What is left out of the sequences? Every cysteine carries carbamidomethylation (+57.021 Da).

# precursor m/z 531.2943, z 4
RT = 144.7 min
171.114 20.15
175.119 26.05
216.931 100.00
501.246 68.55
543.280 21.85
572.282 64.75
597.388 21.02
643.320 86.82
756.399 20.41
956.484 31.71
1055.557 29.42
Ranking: {"DKDAIQAVLIVAEIAAYYR": "90%"}
Mods: none | Chemical formula: C97H156N24O29 | Calculated monoisotopic mass: 2121.1470 Da | Precursor mass error: +0.5 ppm | Share of listed intensity explained: 75% | Backbone bonds with an ion: 8 of 18 | Source protein: Phosphoglucomutase (IGS65_002860, A0AAX1K4R5) | Location: 416-434 | Species: Streptococcus mutans | Measured neutral mass: 2121.148 Da | Order taken from the database: D1-I5, Q6-I10, A12-E13
Annotation: 643.320 y5, 501.246 y3, 572.282 y4, 956.484 y8, 1055.557 y9, 175.119 y1, 543.280 b5, 756.399 y6, 171.114 int(AV)

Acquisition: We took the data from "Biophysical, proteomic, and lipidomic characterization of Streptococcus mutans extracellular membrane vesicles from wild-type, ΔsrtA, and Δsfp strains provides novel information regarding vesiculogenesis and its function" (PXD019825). The sample originates from Streptococcus mutans serotype C. Sample details: material: cytoplasmic membrane; medium: Terleckyj defined medium; genotype: srtA deletion. Enzymatic digestion was performed using trypsin. The instrument used was Q Exactive HF.